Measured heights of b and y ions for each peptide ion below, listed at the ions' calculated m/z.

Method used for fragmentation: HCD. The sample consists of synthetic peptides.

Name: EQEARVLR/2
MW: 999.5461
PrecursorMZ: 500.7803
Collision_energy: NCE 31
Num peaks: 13
175.119 999 y1
258.108 161 b2
288.203 189 y2
307.708 852 y5++
372.230 82 y6++
387.151 31 b3
387.271 237 y3
436.259 972 y7++
614.289 71 b5
614.410 46 y5
713.358 104 b6
743.452 54 y6
826.442 408 b7

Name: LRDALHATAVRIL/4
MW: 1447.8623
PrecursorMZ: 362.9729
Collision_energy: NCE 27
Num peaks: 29
132.102 100 y1
135.600 4 b2++
193.113 18 b3++
236.138 7 b6+++
245.186 40 y2
250.681 13 y4++
270.192 41 b2
286.200 28 y5++
293.500 7 b8+++
353.703 508 b6++
385.219 47 b3
389.222 339 b7++
401.287 899 y3
402.235 999 b11+++
439.746 413 b8++
439.930 52 b12+++
445.933 43 y12+++
456.257 65 b4
475.264 186 b9++
497.314 11 y9++
500.355 286 y4
524.799 24 b10++
569.341 260 b5
571.393 72 y5
602.849 23 b11++
672.440 26 y6
706.399 49 b6
743.477 27 y7
777.437 6 b7

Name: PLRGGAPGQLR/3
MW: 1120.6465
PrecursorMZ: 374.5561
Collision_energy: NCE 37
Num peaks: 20
175.119 387 y1
184.126 22 b3++
211.144 43 b2
212.637 15 b4++
241.148 53 b5++
276.666 32 b6++
285.672 170 y5++
288.203 131 y2
367.245 71 b3
416.262 146 y3
424.267 15 b4
456.262 209 y9++
473.283 999 y4
481.288 264 b5
512.804 163 y10++
552.325 414 b6
570.336 337 y5
698.394 13 y7
706.399 24 b8
755.416 66 y8

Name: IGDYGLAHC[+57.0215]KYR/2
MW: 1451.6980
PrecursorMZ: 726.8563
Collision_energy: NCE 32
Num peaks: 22
171.113 94 b2
175.119 269 y1
286.140 440 b3
338.182 107 y2
417.706 91 y6++
466.277 102 y3
474.248 102 y7++
502.758 253 y8++
506.225 181 b5
584.290 873 y9++
626.308 379 y4
641.803 239 y10++
670.314 516 y11++
763.367 882 y5
827.405 74 b8
834.404 999 y6
947.488 200 y7
987.435 54 b9
1004.509 607 y8
1167.573 144 y9
1282.600 68 y10
1339.621 150 y11

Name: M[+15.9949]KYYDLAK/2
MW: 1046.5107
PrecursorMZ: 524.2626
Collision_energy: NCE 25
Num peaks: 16
147.113 362 y1
218.150 166 y2
276.138 318 b2
331.234 406 y3
386.697 7 y6++
415.691 17 b6++
439.201 165 b3
446.261 92 y4
450.745 53 y7++
602.264 28 b4
609.324 329 y5
717.291 263 b5
772.388 999 y6
830.375 97 b6
900.483 121 y7
901.412 191 b7